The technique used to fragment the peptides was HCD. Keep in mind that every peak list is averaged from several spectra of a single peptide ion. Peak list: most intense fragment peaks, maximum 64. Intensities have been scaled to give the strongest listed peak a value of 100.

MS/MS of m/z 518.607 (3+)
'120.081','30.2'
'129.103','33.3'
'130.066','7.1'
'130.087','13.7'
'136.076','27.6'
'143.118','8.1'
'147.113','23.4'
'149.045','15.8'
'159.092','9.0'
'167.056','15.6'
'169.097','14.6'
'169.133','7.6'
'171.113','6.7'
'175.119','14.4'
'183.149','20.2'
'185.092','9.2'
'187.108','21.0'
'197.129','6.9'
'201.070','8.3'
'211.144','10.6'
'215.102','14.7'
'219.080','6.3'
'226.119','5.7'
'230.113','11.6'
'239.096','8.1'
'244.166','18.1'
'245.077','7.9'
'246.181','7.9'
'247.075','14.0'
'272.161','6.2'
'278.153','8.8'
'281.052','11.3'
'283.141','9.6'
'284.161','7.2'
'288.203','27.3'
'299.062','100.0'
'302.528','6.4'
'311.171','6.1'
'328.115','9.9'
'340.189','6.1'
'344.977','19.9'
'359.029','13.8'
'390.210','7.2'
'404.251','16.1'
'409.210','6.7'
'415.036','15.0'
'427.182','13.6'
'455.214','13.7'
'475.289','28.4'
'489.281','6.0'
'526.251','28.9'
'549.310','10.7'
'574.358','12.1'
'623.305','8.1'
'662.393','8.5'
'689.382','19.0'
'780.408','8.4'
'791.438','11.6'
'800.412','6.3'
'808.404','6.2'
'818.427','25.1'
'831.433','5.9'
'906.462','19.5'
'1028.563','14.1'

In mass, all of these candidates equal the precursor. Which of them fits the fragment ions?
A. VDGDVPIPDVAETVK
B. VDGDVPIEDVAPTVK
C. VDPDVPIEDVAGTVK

C, VDPDVPIEDVAGTVK. For the b and y ions, the match counts are 3 for A, 3 for B and 12 for C.

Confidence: 99%
Peak assignments:
m/z 129.103: y1-H2O
m/z 130.087: y1-NH3
m/z 147.113: y1
m/z 187.108: a2
m/z 215.102: b2
m/z 230.113: int(AGT)
m/z 246.181: y2
m/z 284.161: a3
m/z 328.115: int(DPD)
m/z 340.189: int(PIE)
m/z 404.251: y4
m/z 409.210: int(PDVP)
m/z 427.182: b4
m/z 455.214: int(PIED)
m/z 475.289: y5
m/z 526.251: b5
m/z 574.358: y6
m/z 623.305: b6
m/z 689.382: y7
m/z 800.412: y8-H2O
m/z 818.427: y8
m/z 1028.563: y10